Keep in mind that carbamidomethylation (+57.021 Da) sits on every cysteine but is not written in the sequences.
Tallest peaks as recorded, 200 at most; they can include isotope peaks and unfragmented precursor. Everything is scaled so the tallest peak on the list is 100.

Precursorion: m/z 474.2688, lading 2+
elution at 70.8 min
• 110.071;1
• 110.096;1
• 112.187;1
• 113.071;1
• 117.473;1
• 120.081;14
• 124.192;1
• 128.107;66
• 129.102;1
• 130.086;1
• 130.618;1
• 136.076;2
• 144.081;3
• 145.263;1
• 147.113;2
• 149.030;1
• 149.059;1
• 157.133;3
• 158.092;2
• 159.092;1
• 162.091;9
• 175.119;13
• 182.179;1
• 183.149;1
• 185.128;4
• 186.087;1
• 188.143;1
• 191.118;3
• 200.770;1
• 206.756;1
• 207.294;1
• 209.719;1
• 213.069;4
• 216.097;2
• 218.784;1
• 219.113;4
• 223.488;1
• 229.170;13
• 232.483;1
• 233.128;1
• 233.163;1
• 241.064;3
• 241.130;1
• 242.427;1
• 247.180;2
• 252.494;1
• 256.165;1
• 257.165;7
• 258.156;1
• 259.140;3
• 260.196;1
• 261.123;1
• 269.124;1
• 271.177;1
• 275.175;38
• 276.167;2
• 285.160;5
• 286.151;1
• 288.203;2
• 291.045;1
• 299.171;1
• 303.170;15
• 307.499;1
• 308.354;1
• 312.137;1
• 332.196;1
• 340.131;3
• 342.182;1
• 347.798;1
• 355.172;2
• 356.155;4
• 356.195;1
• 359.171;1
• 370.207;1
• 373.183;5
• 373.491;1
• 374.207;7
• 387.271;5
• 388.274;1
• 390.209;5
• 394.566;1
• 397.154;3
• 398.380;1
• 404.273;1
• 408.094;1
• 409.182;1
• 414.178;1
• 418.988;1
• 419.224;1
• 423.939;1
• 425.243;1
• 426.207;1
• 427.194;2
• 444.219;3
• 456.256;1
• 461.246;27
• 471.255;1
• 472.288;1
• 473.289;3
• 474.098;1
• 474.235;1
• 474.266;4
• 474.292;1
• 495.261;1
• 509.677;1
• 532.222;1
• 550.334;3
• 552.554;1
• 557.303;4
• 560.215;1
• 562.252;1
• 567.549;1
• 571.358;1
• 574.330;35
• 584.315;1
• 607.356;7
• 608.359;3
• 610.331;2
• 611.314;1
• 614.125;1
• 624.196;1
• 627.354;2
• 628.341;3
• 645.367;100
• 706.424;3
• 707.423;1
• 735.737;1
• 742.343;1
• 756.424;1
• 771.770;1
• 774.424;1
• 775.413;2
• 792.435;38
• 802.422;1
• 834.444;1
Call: [Acetyl]-LFALANTR (confidence 0.99)
Modifications: acetylation on the N-terminus
Calculated mass: 946.5236 Da
Precursor mass error: -0.6 ppm
Matched intensity: 75%
Backbone bonds with an ion: 7 of 7
Order taken from the database: none
Peak identities: y6 at 645.367; a1 at 128.107; y7 at 792.435; a2 at 275.175; y5 at 574.330; y4 at 461.246; b2 at 303.170; immonium F at 120.081; y1 at 175.119; b3 at 374.207; y3 at 390.209; y3-NH3 at 373.183; b2-H2O at 285.160; p++ at 474.266; internal AL at 185.128; internal FA at 219.113; y5-NH3 at 557.303; y4-NH3 at 444.219; y2-NH3 at 259.140; y6-NH3 at 628.341; internal AL-CO at 157.133; internal FA-CO at 191.118; y2 at 276.167; y6-H2O at 627.354; y1-NH3 at 158.092; internal NT at 216.097; y7-NH3 at 775.413; internal ALA at 256.165; internal FAL at 332.196; b3-H2O at 356.195; internal ALAN at 370.207; y2-H2O at 258.156; y7-H2O at 774.424; internal LAN at 299.171; internal AN at 186.087

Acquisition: Species of origin: Homo sapiens. Recorded for this sample: clinical group: histologically normal; time: adult; material: rectum; extract: SDS-PAGE gel protein fractionation; method: gel fractionation, LTQ Orbitrap Elite; fraction: 13. Protease used: trypsin. Acquired with HCD fragmentation.